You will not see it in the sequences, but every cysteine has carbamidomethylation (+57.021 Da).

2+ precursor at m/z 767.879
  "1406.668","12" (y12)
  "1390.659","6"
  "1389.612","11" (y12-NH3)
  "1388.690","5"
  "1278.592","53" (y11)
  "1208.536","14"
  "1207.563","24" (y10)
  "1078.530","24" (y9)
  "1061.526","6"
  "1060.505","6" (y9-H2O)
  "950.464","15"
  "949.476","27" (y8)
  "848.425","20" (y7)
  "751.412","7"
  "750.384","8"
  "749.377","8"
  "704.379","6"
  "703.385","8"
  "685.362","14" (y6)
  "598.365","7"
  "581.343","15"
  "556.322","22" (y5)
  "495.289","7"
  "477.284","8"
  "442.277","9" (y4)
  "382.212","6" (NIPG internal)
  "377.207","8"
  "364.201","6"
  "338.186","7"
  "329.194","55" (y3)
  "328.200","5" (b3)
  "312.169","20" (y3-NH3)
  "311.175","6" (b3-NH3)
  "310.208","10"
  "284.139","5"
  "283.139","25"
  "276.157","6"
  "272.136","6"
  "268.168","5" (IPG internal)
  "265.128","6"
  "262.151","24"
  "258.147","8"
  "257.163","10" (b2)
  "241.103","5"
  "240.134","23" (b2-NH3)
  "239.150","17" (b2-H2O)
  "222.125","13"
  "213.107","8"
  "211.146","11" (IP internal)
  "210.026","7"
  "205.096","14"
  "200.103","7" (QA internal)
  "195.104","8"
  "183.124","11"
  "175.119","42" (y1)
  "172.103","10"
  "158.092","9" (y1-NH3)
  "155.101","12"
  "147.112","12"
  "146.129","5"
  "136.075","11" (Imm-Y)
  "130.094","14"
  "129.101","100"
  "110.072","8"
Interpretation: KQAEETYENIPGR
Conf.: confident, 99%
PTMs: none
Chemical formula: C65H103N19O24
Monoisotopic mass: 1533.7423 Da
Share of listed intensity explained: 50%
Bond coverage: 11 of 12
Protein: Importin-5 (Ipo5, Q8BKC5)
Position in protein: 27-39

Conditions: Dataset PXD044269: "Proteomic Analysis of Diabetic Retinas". The sample material stems from Mus musculus. Protease for the digest: trypsin. The mass spectrometer was LTQ Orbitrap Velos.